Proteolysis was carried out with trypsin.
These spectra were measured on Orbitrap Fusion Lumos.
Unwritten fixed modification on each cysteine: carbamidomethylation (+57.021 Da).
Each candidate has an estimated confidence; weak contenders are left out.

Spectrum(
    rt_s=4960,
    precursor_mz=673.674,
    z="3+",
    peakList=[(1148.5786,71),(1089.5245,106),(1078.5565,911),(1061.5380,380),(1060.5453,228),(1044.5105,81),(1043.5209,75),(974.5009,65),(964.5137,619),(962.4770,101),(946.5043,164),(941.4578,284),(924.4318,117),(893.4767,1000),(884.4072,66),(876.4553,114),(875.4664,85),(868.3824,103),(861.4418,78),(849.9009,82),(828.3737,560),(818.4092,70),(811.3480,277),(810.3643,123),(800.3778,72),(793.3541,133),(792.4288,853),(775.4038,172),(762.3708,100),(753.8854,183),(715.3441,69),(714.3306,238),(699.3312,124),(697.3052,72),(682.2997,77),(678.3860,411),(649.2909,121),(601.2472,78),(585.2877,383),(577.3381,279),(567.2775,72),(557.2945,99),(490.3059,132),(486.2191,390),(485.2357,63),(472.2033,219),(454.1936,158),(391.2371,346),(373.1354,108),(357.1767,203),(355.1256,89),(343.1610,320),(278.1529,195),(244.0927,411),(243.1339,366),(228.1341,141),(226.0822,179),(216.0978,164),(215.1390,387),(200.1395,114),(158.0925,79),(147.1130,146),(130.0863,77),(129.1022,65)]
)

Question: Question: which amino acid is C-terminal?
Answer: It is lysine (K).

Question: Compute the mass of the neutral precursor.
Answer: 2018.000 Da, the result of (m/z minus 1.00728) times 3.

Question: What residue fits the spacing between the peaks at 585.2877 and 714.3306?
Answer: Measured gap 129.0429 versus residue mass 129.0426: a match to glutamate (E).

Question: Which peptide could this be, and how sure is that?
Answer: IENEVENINATNTSVLMK
Confidence in the match: 99%
Next best: none in contention

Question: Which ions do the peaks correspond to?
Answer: y8 893.4767; y10 1078.5565; y7 792.4288; y9 964.5137; b7 828.3737; y6 678.3860; int EN 244.0927; b4 486.2191; a2 215.1390; b5 585.2877; y10-NH3 1061.5380; b2 243.1339; y3 391.2371; int NEV 343.1610; b8 941.4578; y5 577.3381; b7-NH3 811.3480; b6 714.3306; y10-H2O 1060.5453; int ENEV 472.2033; b3 357.1767; y2 278.1529; int EN-H2O 226.0822; y7-NH3 775.4038; int TN 216.0978; y9-H2O 946.5043; y1 147.1130; int NI 228.1341; y4 490.3059; b7-H2O 810.3643; b8-NH3 924.4318; int NI-CO 200.1395; y8-NH3 876.4553; int ENE 373.1354; a5 557.2945; int ENE-H2O 355.1256; y8-H2O 875.4664; y1-NH3 130.0863; b5-H2O 567.2775; b6-NH3 697.3052; a7 800.3778; y1-H2O 129.1022

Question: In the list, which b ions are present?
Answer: b2, b3, b4, b5, b6, b7 and b8.